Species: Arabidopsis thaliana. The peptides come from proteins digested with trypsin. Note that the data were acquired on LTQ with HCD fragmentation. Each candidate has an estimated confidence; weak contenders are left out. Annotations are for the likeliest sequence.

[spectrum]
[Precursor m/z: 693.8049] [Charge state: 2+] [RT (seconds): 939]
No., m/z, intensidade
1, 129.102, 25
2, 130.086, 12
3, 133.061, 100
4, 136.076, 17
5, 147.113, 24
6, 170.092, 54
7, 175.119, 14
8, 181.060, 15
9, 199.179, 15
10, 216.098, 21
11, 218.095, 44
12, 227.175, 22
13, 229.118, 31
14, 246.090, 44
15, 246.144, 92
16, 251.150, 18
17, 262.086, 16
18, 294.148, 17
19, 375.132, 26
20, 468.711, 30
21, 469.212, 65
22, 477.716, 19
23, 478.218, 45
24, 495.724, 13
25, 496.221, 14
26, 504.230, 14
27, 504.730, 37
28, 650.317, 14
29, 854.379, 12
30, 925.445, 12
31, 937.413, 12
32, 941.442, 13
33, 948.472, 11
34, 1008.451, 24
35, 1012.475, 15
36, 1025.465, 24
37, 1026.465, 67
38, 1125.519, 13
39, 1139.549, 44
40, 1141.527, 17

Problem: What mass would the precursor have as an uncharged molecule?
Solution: 1385.595 Da [(m/z − 1.00728) × 2].

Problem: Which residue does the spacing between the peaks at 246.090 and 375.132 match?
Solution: Between the peaks lies a gap of 129.042, matching glutamate (E), for which the residue mass is 129.043.

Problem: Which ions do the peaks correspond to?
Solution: 147.113 = y1 +K, 294.148 = y2 +M[+15.9949], 650.317 = y5 +EQV, 941.442 = y7 +YQ, 1012.475 = y8 +A, 1141.527 = y9 +E, 246.090 = b2 +NM, 375.132 = b3 +E, 129.102 = y1-18, 130.086 = y1-17, 948.472 = y8-64, 218.095 = a2, 136.076 = imm Y

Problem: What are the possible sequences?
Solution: NMEAYQEQVM[+15.9949]K
Assignment confidence: very strong